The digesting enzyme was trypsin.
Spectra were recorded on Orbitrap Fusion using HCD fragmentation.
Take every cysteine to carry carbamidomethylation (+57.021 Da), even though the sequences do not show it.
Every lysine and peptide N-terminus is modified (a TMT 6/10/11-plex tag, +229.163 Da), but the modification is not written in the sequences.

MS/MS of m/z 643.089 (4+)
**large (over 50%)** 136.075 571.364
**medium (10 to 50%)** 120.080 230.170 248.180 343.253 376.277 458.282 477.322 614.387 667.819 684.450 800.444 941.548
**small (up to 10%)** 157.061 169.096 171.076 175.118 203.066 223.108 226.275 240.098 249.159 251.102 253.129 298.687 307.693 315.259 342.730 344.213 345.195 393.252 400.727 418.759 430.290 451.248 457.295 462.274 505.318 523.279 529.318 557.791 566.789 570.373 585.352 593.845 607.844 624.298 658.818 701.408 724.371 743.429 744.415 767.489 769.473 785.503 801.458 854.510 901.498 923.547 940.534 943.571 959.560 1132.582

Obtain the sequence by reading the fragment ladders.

The 4+ precursor at m/z 643.089 corresponds to a neutral mass of 2568.327 Da.

Here is the y series, read from the C-terminus and starting from water plus a proton (19.018):
y1 376.277: +357.259 = K(+229.16)
y2 477.322: +101.045 = T
y3 614.387: +137.065 = H
y4 743.429: +129.042 = E
y5 800.444: +57.015 = G
y6 901.498: +101.054 = T
y(n) 1132.582: +231.084 = perhaps A + C(+57.02) (order unknown)
Whole peptide (MH+) minus the last y ion: 1436.75 = residues left unassigned

Series: b; read from: N-terminus; start: a proton (1.007):
b1 345.195: +344.188 = D with the terminal +229.16
b2 458.282: +113.087 = L/I
b3 571.364: +113.082 = L/I
b4 684.450: +113.086 = L/I
b5 785.503: +101.053 = T
b7 959.560: +174.057 = a gap consistent with S + S

From b 959.560, y 1132.582 and the neutral mass: 478.20 = residues left unassigned

From these steps alone: DLLLT<gap 174.057><gap 478.20><gap 231.084>TGEHTK. L stands for leucine or isoleucine, which have the same mass.

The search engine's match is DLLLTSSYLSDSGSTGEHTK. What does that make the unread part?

The gap of 174.057 is SS, calculated 174.064.
The gap of 478.20 is YLSD, calculated 478.206.
The gap of 231.084 is SGS, calculated 231.086.
Peptide mass: 2568.332 Da (calculated).

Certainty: 99%
Peaks accounted for: 136.075 (Y immonium), 203.066 (int SD), 223.108 (int SY-28), 230.170 (tag ion), 251.102 (int SY), 298.687 (y3-18^2), 307.693 (y3^2), 345.195 (b1), 376.277 (y1), 400.727 (y5^2), 430.290 (a2), 451.248 (y6^2), 458.282 (b2), 477.322 (y2), 523.279 (y8^2), 557.791 (y9-18^2), 566.789 (y9^2), 571.364 (b3), 614.387 (y3), 624.298 (y10^2), 658.818 (y11-18^2), 667.819 (y11^2), 684.450 (b4), 724.371 (y12^2), 743.429 (y4), 767.489 (b5-18), 785.503 (b5), 800.444 (y5), 854.510 (b6-18), 901.498 (y6), 941.548 (b7-18), 959.560 (b7), 1132.582 (y9)